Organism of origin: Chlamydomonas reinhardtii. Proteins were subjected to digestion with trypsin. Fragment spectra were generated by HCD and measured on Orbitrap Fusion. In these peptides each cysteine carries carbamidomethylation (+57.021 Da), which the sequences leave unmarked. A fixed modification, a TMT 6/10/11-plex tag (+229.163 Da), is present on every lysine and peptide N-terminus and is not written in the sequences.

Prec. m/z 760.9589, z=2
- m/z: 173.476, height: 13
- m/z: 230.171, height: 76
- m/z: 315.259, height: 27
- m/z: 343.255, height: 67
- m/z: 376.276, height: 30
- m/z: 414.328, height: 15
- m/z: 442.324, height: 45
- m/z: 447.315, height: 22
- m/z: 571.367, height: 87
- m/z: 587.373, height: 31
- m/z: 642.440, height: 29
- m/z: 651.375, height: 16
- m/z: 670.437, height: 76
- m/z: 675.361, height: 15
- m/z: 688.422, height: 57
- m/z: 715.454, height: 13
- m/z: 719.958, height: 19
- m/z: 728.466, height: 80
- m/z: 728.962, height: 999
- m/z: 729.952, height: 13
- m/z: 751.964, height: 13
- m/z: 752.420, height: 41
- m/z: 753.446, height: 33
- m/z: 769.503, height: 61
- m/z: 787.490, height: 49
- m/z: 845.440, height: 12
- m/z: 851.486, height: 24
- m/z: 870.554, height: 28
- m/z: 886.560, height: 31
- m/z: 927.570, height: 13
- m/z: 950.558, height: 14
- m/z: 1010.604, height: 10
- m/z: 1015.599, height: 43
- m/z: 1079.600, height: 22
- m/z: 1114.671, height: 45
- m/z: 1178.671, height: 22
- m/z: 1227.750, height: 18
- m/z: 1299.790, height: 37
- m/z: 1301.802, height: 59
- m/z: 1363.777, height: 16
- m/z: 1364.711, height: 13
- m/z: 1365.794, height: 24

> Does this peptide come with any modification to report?
Yes, the following: oxidation on M8.

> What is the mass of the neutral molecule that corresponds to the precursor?
Applying (m/z − 1.00728) × 2 yields 1519.903 Da.

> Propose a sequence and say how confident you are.
LVEVVTGM(ox)AK
Certainty: 99%

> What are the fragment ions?
  728.962 precursor-CH4SO++
  571.367 b3+
  230.171 cleaved tag
  670.437 b4+
  343.255 b1+
  769.503 b5+
  688.422 y5-CH4SO+
  787.490 y6-CH4SO+
  442.324 b2+
  1114.671 y9-CH4SO+
  1015.599 y8-CH4SO+
  752.420 y5+
  886.560 y7-CH4SO+
  587.373 y4-CH4SO+
  376.276 y1+
  642.440 a4+
  870.554 b6+
  315.259 a1+
  851.486 y6+
  1079.600 y8+
  447.315 y2+
  1178.671 y9+
  651.375 y4+
  414.328 a2+
  950.558 y7+
  751.964 precursor-H2O++
  927.570 b7+

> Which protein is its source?
Calcium-transporting ATPase (CHLRE_12g505350v5, A0A2K3D2Z5), residues 528 to 537.

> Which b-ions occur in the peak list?
b1, b2, b3, b4, b5, b6 and b7.

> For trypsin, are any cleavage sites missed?
Missed sites: 0.

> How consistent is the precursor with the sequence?
The mass error is -1.1 ppm, as the calculated m/z is 760.9597.